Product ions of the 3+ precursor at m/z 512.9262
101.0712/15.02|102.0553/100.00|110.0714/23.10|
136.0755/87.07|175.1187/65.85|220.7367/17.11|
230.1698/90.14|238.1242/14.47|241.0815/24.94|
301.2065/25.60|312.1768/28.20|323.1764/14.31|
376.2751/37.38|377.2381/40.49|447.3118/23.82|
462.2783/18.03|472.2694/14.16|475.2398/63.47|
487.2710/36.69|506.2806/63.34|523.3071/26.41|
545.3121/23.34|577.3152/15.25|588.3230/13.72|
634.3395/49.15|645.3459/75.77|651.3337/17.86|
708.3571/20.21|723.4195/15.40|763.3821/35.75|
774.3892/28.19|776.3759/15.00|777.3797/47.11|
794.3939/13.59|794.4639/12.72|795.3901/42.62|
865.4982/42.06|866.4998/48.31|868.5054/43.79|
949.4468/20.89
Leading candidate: [+229.1629]-FEQEEGLYHR
Confidence: near certain, 99%
Modified residues: a TMT 6/10/11-plex tag on the N-terminus
Calculated monoisotopic mass: 1535.7571 Da
Explained intensity: 59%
Cleavages seen: 9 of 9
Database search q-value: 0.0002
Source protein: O-antigen ligase family protein (E8L03_20195, A0ABX6NN92)
Position in protein: 361-370
Organism: Oceanidesulfovibrio marinus
Order taken from the database: none
Identified fragments: imm(Q) = 101.0712; imm(E) = 102.0553; imm(H) = 110.0714; imm(Y) = 136.0755; y1 = 175.1187; cleaved tag = 230.1698; y3^2+ = 238.1242; y2 = 312.1768; y5^2+ = 323.1764; b1 = 377.2381; y3 = 475.2398; b2 = 506.2806; y4 = 588.3230; b3 = 634.3395; y5 = 645.3459; b4 = 763.3821; y6 = 774.3892; b6 = 949.4468

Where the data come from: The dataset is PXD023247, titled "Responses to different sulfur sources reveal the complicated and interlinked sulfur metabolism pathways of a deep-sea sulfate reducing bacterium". The sample was obtained from Oceanidesulfovibrio marinus. Sample conditions: run type: fraction series; strain: CS1; material: cells. Digestion of the proteins employed trypsin. Instrument: Q Exactive Plus; fragmentation: HCD.